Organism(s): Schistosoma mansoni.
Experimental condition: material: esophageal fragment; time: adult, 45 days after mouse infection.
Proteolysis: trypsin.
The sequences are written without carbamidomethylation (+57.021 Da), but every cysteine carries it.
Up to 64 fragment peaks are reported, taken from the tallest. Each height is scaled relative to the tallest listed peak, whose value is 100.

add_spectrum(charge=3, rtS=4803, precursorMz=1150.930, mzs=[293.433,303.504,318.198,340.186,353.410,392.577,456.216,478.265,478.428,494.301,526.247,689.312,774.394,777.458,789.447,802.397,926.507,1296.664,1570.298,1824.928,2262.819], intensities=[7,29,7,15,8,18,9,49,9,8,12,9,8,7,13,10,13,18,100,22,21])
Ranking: {"LPIEDAYLEGSDPILNLTSLANANHPTLPFSK": "low, 60%", "another sequence or form": "low, 40%"}
Observed mass: 3449.768 Da
Assigned peaks:
internal-PIE	340.186
y4	478.265
internal-PIEDA	526.247
internal-PIEDAY	689.312
y7	789.447
b7	802.397
y8	926.507
y12	1296.664